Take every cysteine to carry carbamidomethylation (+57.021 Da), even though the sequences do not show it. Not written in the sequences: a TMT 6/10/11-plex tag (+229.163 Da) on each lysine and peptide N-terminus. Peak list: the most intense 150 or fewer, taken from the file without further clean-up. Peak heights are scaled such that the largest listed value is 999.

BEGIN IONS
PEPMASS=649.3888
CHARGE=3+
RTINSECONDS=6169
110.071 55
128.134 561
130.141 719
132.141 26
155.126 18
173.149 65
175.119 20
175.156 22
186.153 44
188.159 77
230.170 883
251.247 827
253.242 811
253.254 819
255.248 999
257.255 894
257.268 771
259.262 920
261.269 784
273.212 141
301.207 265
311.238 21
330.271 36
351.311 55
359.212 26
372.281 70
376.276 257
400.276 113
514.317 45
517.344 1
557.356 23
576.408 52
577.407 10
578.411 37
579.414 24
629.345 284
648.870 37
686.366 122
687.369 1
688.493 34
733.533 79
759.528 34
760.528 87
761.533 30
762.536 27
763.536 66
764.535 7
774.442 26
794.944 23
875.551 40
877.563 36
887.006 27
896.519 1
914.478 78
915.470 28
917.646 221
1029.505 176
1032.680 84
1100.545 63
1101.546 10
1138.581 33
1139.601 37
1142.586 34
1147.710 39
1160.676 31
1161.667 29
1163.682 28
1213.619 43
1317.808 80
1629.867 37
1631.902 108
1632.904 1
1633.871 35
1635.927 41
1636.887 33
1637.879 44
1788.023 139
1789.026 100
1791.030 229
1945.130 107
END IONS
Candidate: AVNDGLDDALKK 0.99
Mods: only the fixed ones; Elemental formula: C77[13C]12H151N18[15N]3O26; Backbone bonds with an ion: 11 of 11; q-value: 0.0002; Measured neutral mass: 1945.145 Da; Order not shown by the fragments: none
Fragment ions: tag ion at 230.170; reporter at 130.141; reporter at 128.134; b4 at 629.345; b1 at 301.207; y1 at 376.276; y4 at 917.646; b8 at 1029.505; a1 at 273.212; b5 at 686.366; b2 at 400.276; y5 at 1032.680; y8 at 1317.808; y2 at 733.533; b7 at 914.478; a2 at 372.281; b9 at 1100.545; b3 at 514.317; b10 at 1213.619; y6 at 1147.710; b9 13C at 1101.546; b5 13C at 687.369

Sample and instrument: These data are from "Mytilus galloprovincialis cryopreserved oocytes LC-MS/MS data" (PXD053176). Origin (species): Mytilus galloprovincialis. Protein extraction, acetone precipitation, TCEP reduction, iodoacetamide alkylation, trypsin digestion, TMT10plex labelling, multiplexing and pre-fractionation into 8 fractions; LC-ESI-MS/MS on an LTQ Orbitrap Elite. Sample conditions: material: oocytes; multiplexed conditions: seawater control, DMSO 1.5 M, ethylene glycol 1.5 M, each cryoprotectant with flash freezing or monitored slow freezing; fraction: 3. The peptides come from proteins digested with trypsin. Spectrometer: LTQ Orbitrap Elite.